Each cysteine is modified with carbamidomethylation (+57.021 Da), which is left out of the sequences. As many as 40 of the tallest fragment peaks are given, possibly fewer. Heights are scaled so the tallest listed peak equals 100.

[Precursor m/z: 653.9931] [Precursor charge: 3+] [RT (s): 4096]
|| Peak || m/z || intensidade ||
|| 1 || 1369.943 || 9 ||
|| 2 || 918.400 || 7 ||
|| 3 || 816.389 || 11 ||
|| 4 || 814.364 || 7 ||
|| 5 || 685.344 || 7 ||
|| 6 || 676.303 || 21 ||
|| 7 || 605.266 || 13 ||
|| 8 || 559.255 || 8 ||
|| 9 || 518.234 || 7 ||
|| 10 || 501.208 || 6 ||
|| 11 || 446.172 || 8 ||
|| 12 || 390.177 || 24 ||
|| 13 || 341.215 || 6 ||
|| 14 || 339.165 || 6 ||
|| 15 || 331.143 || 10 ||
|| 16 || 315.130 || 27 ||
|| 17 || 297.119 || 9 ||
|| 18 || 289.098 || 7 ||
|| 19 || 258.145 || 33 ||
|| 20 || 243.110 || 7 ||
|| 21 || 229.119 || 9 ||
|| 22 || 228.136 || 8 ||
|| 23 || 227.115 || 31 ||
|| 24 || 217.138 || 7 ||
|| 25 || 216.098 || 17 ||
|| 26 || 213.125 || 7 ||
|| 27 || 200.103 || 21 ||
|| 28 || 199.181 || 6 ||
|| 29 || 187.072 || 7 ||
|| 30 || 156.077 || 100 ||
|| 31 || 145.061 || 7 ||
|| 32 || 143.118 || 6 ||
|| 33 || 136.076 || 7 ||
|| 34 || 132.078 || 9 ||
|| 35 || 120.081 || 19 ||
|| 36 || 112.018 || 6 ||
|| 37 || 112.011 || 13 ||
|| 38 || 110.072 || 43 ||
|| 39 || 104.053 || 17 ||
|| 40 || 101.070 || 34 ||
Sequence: SGLLDAQMILNQASQYAH (confidence 0.99)
Chemical formula: C84H134N24O28S | Error: +2.8 ppm | Matched intensity: 81% | Observed mass: 1958.957 Da | Peptide ends: one end was not made by the enzyme | Order not fixed by the main ion series: S1-G2, L4-Q7, N11-Q12
Interpreted peaks: 101.070 (imm. Q) | 104.053 (imm. M) | 110.072 (imm. H) | 136.076 (imm. Y) | 145.061 (b2) | 156.077 (y1) | 187.072 (int DA) | 200.103 (int AQ) | 216.098 (int SQ) | 227.115 (y2) | 228.136 (int LN) | 229.119 (int LD) | 243.110 (int NQ) | 258.145 (b3) | 315.130 (int DAQ) | 331.143 (int AQM) | 341.215 (int ILN) | 390.177 (y3) | 446.172 (int DAQM) | 501.208 (y4-NH3) | 518.234 (y4) | 605.266 (y5) | 676.303 (y6) | 685.344 (b7) | 816.389 (b8) | 918.400 (y8)

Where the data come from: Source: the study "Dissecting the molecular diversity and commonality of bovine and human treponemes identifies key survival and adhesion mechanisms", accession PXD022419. Sample details: organism: Treponema pedis; material: cell pellet. Proteins were subjected to digestion with trypsin. Instrument | Q Exactive.